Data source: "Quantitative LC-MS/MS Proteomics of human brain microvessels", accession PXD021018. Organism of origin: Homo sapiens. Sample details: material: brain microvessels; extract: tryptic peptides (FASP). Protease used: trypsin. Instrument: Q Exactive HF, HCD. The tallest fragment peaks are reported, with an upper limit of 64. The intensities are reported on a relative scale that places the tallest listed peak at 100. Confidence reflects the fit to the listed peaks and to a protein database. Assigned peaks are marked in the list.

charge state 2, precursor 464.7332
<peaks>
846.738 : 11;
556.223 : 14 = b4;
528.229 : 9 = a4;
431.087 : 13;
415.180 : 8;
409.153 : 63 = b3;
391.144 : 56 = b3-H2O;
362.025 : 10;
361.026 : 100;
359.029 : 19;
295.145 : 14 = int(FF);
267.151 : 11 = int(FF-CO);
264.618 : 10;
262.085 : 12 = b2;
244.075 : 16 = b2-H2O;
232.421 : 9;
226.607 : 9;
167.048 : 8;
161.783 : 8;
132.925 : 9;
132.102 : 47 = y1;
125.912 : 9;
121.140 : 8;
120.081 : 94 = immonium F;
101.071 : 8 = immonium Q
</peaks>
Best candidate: C(+57.02)TFFQIL (confidence 95%)
Mods: carbamidomethylation on C1 | Molecular formula: C44H65N9O11S | Calculated monoisotopic mass: 927.4524 Da | Precursor error: -0.6 ppm | Protein match: Syntaxin-binding protein 6 (STXBP6, Q8NFX7) | Location: 120-126 | Order taken from the database: C1-T2, Q5-I6